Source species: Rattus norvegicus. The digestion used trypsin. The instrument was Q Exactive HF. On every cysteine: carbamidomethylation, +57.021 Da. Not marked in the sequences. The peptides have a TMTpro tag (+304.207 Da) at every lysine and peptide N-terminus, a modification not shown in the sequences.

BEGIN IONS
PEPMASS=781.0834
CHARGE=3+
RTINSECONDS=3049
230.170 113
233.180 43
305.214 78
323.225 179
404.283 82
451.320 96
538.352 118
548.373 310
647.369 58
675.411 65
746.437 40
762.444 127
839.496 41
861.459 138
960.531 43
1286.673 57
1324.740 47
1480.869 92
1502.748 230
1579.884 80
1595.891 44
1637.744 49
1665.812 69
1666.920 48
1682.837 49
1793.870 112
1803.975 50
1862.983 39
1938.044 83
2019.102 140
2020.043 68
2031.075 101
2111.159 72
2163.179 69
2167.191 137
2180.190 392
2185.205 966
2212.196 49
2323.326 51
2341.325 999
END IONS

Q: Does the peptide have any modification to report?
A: None.

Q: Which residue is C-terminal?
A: Lysine, i.e. K.

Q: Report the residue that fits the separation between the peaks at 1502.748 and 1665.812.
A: Observed difference: 163.064. Matching residue: tyrosine (Y). Residue mass: 163.063.

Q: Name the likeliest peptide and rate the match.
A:
1. KCEMETDYQPK, probability 0.99

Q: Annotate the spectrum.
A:
mz,ion
451.320,y1
548.373,y2
839.496,y4
1286.673,b5
1502.748,b7
1665.812,b8
1793.870,b9
305.214,tag ion

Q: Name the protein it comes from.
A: P2R1A-PPP2R2A-interacting phosphatase regulator 1 (Pabir1, Q6AYT4), residues 204 to 214.

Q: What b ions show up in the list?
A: b5, b7, b8 and b9.